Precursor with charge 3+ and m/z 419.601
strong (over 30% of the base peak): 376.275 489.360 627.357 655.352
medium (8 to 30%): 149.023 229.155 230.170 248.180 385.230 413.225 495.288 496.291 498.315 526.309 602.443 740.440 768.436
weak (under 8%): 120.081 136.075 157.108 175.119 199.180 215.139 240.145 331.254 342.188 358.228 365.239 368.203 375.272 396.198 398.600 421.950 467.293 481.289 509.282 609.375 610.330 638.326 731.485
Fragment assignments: 230.17 tag ion, 342.19 b3, 376.28 y1, 385.23 a4, 396.20 b4-NH3, 413.23 b4, 489.36 y2, 498.32 a5, 509.28 b5-NH3, 526.31 b5, 602.44 y3, 627.36 a6, 638.33 b6-NH3, 655.35 b6, 731.49 y4, 740.44 a7, 768.44 b7
Interpretation: RQGALELIK(+229.16)
Certainty: 99%
Could also be: nothing close
Modified residues: a TMT 6/10/11-plex tag on K9
Formula: C53[13C]4H102N15[15N]O15
Calculated mass: 1255.7815 Da
Explained intensity: 76%
Backbone bonds with an ion: 6 of 8
Protein's organism: Homo sapiens
Residues the ladder does not order: R1-G3

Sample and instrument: Derived from Homo sapiens. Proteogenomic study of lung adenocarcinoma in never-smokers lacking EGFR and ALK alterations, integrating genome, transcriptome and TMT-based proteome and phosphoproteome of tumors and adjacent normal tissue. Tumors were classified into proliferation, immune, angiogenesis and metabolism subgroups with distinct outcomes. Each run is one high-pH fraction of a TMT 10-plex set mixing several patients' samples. Recorded for this sample: material: lung tissue; clinical group: never-smoker lung adenocarcinoma without EGFR or ALK alteration; extract: tryptic peptides, high-pH reversed-phase fraction, global proteome; fraction: 15. Digested with trypsin. Spectra were acquired by HCD fragmentation; the instrument was Q Exactive.